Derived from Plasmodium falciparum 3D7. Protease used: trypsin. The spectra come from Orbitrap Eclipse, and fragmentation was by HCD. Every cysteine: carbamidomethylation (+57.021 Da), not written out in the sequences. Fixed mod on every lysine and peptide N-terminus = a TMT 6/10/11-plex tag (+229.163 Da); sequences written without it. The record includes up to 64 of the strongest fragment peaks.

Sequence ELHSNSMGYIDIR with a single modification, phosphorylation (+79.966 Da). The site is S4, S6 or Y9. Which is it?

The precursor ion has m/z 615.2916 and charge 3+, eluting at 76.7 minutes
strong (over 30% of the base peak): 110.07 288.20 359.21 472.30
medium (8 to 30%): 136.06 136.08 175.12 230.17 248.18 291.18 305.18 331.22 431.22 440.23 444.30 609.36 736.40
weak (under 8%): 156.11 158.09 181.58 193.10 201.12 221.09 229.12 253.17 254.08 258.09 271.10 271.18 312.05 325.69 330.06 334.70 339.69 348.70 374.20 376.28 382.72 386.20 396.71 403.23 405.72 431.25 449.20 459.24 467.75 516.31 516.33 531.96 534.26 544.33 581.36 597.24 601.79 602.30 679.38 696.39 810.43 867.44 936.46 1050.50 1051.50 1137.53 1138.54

S6 is the site: ELHSNS(+79.97)MGYIDIR. The site that agrees with b4++ at 348.70, b5++ at 405.72 and b4 at 696.39 is S6 and not S4. The evidence from y5 at 679.38, y6 at 736.40 and y7 at 867.44 fits S6 and not Y9.

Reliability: 0.99
Peaks accounted for: H immonium = 110.07 | Y immonium = 136.08 | y1-NH3 = 158.09 | y1 = 175.12 | internal-GY-CO = 193.10 | internal-ID-CO = 201.12 | internal-GY = 221.09 | internal-ID = 229.12 | cleaved tag = 230.17 | y2-NH3 = 271.18 | y2 = 288.20 | b3++ = 305.18 | a1 = 331.22 | b4-H2O++ = 339.69 | b4++ = 348.70 | b1 = 359.21 | y3-NH3 = 386.20 | b5-H2O++ = 396.71 | y3 = 403.23 | b5++ = 405.72 | b6-H3PO4++ = 440.23 | a2 = 444.30 | internal-GYID = 449.20 | b2 = 472.30 | y4 = 516.31 | b8-H3PO4++ = 534.26 | a3 = 581.36 | b3 = 609.36 | y5 = 679.38 | b4 = 696.39 | y6 = 736.40 | b5 = 810.43 | y7 = 867.44 | y8-H3PO4 = 936.46 | y9-H3PO4 = 1050.50 | y9-H3PO4 13C = 1051.50 | y10-H3PO4 = 1137.53 | y10-H3PO4 13C = 1138.54